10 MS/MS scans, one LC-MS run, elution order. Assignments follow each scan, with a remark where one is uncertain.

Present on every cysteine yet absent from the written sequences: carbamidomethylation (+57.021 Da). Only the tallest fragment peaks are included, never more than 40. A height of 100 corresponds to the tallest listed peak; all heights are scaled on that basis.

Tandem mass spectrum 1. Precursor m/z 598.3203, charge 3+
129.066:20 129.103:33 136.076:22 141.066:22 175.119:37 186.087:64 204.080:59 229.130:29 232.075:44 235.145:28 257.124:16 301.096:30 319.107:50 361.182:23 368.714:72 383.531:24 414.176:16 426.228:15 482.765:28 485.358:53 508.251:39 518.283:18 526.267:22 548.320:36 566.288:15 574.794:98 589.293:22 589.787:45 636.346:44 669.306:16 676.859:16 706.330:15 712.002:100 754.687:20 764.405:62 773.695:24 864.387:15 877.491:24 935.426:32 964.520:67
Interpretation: VNNLHTHDSVKPYIR (prob. 0.60) / something else (prob. 0.40)
Ion assignments:
- y1+, 175.119
- y4+, 548.320
- imm. Y, 136.076
- y11++, 676.859

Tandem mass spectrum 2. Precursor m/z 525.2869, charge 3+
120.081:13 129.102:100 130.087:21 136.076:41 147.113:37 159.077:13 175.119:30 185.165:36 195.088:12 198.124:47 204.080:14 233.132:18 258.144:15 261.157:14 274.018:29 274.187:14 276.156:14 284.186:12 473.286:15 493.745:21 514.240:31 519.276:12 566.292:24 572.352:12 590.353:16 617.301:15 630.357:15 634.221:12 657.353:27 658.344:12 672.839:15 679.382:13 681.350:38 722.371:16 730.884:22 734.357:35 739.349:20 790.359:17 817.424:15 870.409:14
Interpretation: KVIIGIDDKDAEEK picked at isotope +1 (prob. 0.60) / something else (prob. 0.40)
Ion assignments:
- y1-H2O+, 129.102
- y1+, 147.113
- y1-NH3+, 130.087
- y2-H2O+, 258.144
- y2+, 276.156
- parent-NH3+++, 519.276

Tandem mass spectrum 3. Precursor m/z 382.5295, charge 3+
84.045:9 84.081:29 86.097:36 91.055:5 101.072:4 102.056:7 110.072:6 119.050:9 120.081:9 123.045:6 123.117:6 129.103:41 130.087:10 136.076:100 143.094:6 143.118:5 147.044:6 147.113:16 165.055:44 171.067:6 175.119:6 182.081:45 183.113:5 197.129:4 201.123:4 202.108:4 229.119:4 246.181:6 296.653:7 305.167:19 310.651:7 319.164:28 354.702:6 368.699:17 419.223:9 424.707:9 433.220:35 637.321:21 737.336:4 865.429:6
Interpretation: KGQWHVEVY (prob. 0.98)
Ion assignments:
- imm. Y, 136.076
- y1+, 182.081
- b7++, 433.220
- imm. K-NH3, 84.081
- b5++, 319.164
- b5+, 637.321
- b6++, 368.699
- imm. E-H2O, 84.045
- b7-NH3++, 424.707
- imm. E, 102.056
- b5-NH3++, 310.651
- imm. H, 110.072
- b7+, 865.429
- internal VE, 229.119
- internal VE-CO, 201.123
- imm. Q, 101.072

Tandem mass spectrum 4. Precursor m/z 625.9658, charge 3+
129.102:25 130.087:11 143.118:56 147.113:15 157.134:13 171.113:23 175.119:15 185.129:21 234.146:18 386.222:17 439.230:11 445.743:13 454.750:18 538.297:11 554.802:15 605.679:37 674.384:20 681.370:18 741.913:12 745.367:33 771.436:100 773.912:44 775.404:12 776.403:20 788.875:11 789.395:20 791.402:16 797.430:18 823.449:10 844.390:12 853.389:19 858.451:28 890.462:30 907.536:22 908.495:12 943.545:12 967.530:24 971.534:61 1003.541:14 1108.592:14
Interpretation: AVEGEEEELTDEEKLR (prob. 0.90)
Ion assignments:
- a2+, 143.118
- y7+, 890.462
- b2+, 171.113
- y5+, 674.384
- y14++, 853.389
- y1+, 175.119
- y8+, 1003.541
- y14-H2O++, 844.390
- y13++, 788.875

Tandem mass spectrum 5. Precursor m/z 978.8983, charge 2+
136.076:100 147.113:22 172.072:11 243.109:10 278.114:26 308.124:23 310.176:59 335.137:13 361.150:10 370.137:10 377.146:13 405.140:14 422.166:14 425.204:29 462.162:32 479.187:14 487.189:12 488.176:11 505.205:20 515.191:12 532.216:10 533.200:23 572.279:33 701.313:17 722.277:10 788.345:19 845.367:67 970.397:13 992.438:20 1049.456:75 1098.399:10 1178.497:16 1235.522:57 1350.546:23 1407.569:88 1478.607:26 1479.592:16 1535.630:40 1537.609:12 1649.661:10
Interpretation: SGYNGAGDGQ(deam)GFGSEFDYK (prob. 0.99)
Ion assignments:
- imm. Y, 136.076
- y13+, 1407.569
- y9+, 1049.456
- y7+, 845.367
- y2+, 310.176
- y11+, 1235.522
- y15+, 1535.630
- b5-NH3+, 462.162
- y3+, 425.204
- y14+, 1478.607
- internal YN, 278.114
- b3+, 308.124
- b6-NH3+, 533.200
- y12+, 1350.546
- y1+, 147.113
- y8+, 992.438
- y6+, 788.345
- y5+, 701.313
- y10+, 1178.497
- b4-NH3+, 405.140
- b5+, 479.187
- b4+, 422.166
- internal GYN, 335.137
- internal NG, 172.072
- y16+, 1649.661
- b8+, 722.277
- b6-H2O+, 532.216
- internal NGA, 243.109

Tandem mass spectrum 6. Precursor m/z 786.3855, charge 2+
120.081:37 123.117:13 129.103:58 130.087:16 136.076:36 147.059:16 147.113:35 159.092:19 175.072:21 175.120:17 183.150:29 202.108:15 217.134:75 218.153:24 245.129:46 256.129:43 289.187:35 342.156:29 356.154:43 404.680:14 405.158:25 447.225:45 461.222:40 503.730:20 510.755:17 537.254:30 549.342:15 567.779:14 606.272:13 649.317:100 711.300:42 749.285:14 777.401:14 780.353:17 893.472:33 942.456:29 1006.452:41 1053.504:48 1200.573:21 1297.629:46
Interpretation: SSVPFCTQDFIAAK picked at isotope +1 (prob. 0.99)
Ion assignments:
- y11++, 649.317
- y1-H2O+, 129.103
- y9+, 1053.504
- y11+, 1297.629
- internal DFIA, 447.225
- b3-H2O+, 256.129
- imm. F, 120.081
- y1+, 147.113
- y3+, 289.187
- y8+, 893.472
- internal PFC, 405.158
- y2+, 218.153
- y10+, 1200.573
- b2+, 175.072
- y1-NH3+, 130.087
- y5+, 549.342

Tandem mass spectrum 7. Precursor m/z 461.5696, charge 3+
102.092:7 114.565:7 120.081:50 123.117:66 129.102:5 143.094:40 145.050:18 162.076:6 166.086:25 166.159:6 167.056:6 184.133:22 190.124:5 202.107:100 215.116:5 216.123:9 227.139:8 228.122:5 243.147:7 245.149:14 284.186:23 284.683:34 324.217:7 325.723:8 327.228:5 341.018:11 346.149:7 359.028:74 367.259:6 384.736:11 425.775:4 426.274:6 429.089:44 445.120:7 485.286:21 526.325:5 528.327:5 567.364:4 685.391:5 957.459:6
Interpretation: KAKGN(deam)GDDLGFLF (prob. 0.45) / something else (prob. 0.55)
Ion assignments:
- imm. F, 120.081
- y1+, 166.086
- b10+, 957.459

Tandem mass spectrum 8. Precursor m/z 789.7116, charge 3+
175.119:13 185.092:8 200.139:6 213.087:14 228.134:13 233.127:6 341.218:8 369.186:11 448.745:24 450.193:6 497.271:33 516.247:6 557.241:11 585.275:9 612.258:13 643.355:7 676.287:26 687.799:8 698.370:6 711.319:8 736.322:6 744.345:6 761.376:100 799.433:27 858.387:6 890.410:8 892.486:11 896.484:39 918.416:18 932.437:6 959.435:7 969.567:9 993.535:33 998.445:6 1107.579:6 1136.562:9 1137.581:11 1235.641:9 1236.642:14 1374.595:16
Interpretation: PDTGDIYHVDFNPPPAEIVDR (prob. 0.90)
Ion assignments:
- y8+, 896.484
- y9++, 497.271
- y9+, 993.535
- y7+, 799.433
- y8++, 448.745
- b12+, 1374.595
- y11-H2O+, 1236.642
- b2+, 213.087
- y1+, 175.119
- b10++, 557.241
- b12++, 687.799
- a2+, 185.092
- y10+, 1107.579
- b8++, 450.193
- b9+, 998.445
- b13++, 736.322

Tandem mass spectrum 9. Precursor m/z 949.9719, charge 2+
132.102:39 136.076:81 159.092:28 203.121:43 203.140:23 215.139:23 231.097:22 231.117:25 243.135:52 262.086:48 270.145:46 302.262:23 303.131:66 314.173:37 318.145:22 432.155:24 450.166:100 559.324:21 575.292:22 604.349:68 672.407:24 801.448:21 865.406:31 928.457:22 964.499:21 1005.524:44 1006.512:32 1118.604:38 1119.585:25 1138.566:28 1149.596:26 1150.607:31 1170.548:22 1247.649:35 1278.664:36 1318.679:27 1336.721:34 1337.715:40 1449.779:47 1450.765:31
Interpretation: STNM(ox)PWYKGPYLLEAL (prob. 0.80) / something else (prob. 0.20)
Ion assignments:
- b4+, 450.166
- imm. Y, 136.076
- b3+, 303.131
- y12+, 1449.779
- y1+, 132.102
- y3-H2O+, 314.173
- imm. W, 159.092
- b4-H2O+, 432.155
- y2+, 203.140
- internal GPY, 318.145

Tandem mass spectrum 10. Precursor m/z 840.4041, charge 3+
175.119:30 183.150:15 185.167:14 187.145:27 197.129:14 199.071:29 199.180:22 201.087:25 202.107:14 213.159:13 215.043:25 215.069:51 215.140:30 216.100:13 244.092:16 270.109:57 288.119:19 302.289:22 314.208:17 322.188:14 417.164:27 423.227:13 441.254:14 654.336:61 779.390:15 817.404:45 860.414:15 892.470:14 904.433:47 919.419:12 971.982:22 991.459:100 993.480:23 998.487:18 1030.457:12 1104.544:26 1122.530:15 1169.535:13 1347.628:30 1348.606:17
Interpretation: DTAEPVMLSQVNELSSYGFFQR picked at isotope +1 (prob. 0.90)
Ion assignments:
- y8+, 991.459
- y5+, 654.336
- b3-H2O+, 270.109
- y7+, 904.433
- y6+, 817.404
- y11+, 1347.628
- y1+, 175.119
- b2-H2O+, 199.071
- b4+, 417.164
- y9+, 1104.544
- internal AE, 201.087
- b3+, 288.119
- internal NE, 244.092
- internal PVML, 441.254
- internal PV, 197.129
- internal SQ, 216.100

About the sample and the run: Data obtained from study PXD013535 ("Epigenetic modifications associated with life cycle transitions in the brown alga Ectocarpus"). The sample was obtained from Ectocarpus siliculosus. Experimental condition: strain: Ec32; material: histones from isolated nuclei; extract: acid-extracted histones, SDS-PAGE gel band, protease digest. The proteins underwent trypsin digestion. Recorded with HCD fragmentation (instrument: Q Exactive HF-X).